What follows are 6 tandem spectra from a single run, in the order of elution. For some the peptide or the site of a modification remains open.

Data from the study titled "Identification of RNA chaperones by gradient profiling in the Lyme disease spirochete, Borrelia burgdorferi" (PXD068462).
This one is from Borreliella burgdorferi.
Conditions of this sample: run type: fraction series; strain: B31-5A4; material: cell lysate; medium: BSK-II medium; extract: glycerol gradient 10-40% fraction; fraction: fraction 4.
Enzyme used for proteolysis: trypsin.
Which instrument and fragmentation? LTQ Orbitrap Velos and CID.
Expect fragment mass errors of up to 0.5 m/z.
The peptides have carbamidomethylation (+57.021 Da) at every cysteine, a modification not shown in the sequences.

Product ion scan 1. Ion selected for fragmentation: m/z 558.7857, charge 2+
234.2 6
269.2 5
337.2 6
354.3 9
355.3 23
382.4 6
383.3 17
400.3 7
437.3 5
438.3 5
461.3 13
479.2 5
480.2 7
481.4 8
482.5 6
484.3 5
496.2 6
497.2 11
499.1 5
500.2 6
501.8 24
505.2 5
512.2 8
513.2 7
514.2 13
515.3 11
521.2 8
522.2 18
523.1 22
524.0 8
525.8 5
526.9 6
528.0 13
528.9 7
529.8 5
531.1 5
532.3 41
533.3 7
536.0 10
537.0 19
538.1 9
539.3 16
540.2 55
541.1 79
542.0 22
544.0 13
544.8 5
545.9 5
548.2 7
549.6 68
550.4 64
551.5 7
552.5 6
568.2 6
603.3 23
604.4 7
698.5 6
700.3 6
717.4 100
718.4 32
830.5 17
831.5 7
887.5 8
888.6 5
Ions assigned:
- 234.2: y2
- 269.2: b3-H2O
- 383.3: b4-NH3
- 400.3: b4
- 461.3: y4
- 496.2: b5-H2O
- 497.2: b5-NH3
- 501.8: y10 2+
- 514.2: b5
- 532.3: y5
- 533.3: y5 iso1
- 549.6: p-H2O 2+
- 568.2: b6-NH3
- 603.3: y6
- 604.4: y6 iso1
- 700.3: y7-NH3
- 717.4: y7
- 718.4: y7 iso1
- 830.5: y8
- 831.5: y8 iso1
- 887.5: y9
- 888.6: y9 iso1
Peptide call: NN(+0.98)GINAANLSK
Assignment confidence: 95%
Calculated monoisotopic mass: 1115.5571 Da; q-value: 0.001

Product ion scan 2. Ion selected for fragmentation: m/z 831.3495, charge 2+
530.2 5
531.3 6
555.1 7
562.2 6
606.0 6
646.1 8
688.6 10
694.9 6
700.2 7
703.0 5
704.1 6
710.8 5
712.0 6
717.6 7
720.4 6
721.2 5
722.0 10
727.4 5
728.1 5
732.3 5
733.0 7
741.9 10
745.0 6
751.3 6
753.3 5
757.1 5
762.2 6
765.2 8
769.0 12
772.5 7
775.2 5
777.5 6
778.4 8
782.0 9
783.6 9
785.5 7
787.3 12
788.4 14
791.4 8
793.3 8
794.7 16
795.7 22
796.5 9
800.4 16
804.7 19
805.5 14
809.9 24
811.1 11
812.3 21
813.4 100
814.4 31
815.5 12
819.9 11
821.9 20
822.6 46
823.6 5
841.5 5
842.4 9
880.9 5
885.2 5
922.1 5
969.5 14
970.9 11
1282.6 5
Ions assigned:
- 727.4: y6
- 732.3: b7-H2O
- 822.6: p-H2O 2+
- 841.5: y7
- 969.5: y9
- 1282.6: b12-NH3
Peptide call: GYLDN(+0.98)EGANSNYESK
Assignment confidence: 60%

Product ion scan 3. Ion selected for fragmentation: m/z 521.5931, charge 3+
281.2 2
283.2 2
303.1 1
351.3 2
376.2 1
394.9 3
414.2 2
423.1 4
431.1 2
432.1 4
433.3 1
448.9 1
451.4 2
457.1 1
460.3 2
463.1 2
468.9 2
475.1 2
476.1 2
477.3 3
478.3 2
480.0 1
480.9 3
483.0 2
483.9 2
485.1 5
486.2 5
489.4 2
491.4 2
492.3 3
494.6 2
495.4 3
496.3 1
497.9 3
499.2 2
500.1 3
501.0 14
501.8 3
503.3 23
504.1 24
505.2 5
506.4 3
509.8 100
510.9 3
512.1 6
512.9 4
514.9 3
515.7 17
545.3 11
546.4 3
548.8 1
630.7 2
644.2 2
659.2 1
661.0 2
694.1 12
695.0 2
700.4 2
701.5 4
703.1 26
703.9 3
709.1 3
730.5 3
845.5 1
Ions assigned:
- 394.9: y8 2+
- 460.3: b10 2+
- 480.9: y10 2+
- 509.8: b11 2+
- 515.7: p-H2O 3+
- 545.3: y5
- 546.4: y5 iso1
- 694.1: y14-H2O 2+
- 701.5: y7
- 703.1: y14 2+
Peptide call: GTSDKNN(+0.98)GSGVLEGVK
Assignment confidence: 85%
Runners-up: GTSDKN(+0.98)NGSGVLEGVK, 15%
Calculated monoisotopic mass: 1561.7584 Da; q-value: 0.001

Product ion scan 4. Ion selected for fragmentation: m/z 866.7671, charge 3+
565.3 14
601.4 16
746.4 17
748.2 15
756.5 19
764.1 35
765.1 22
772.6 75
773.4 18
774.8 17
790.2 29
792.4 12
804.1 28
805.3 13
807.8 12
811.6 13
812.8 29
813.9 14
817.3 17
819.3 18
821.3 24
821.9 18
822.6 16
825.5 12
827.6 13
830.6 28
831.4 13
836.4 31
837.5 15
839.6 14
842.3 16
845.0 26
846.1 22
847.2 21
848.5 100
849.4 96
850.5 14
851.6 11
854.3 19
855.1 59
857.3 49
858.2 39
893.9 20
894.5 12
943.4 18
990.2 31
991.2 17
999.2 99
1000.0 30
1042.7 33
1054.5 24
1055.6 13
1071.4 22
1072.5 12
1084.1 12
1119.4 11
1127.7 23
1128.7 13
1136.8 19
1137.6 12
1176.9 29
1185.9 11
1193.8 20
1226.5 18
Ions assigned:
- 565.3: y5
- 601.4: b6
- 764.1: b14 2+
- 772.6: y13 2+
- 811.6: b8
- 842.3: y7
- 893.9: y15 2+
- 943.4: y8
- 999.2: y17 2+
- 1042.7: y18 2+
- 1054.5: b10 or y9-NH3
- 1071.4: y9
- 1072.5: y9 iso1
- 1136.8: y20 2+
Peptide call: VIISTSPINEPNNFQTNYDGFVK at M+1
Assignment confidence: 65%
Runners-up: VIISTSPIN(+0.98)EPNNFQTNYDGFVK, 10%

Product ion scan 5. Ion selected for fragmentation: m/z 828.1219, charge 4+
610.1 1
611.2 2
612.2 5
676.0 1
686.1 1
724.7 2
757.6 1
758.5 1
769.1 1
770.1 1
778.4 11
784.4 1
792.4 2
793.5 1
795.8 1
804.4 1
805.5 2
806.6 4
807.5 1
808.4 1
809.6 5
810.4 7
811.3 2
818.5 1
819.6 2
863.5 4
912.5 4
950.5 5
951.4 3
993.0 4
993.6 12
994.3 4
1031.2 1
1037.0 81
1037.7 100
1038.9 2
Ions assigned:
- 1037.0: y27 3+
- 1037.7: b18 2+
Peptide call: TVMENFVAFVDKCCAADDKEACFAVEGPK at M+1
Assignment confidence: 65%
Runners-up: TVMEN(+0.98)FVAFVDKCCAADDKEACFAVEGPK, 15%

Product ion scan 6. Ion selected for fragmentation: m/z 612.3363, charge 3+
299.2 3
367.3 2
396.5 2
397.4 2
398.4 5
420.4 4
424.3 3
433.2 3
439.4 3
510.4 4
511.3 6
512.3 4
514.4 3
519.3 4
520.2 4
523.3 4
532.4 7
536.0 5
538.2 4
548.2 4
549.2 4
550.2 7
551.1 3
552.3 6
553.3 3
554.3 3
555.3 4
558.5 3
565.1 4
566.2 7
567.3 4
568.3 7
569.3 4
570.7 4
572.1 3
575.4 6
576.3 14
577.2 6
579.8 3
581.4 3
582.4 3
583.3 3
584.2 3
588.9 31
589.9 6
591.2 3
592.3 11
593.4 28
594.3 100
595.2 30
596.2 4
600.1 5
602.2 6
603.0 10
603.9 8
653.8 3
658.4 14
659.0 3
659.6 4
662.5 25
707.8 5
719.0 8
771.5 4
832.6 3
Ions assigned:
- 299.2: b3
- 511.3: b5
- 519.3: y5
- 588.9: y11 2+
- 658.4: b6 or b12 2+
- 662.5: y12 2+
- 719.0: y13 2+
- 771.5: b7
Peptide call: GIQVLFLDNDSLVSVSK at M+1
Assignment confidence: 99%
Calculated monoisotopic mass: 1832.9884 Da; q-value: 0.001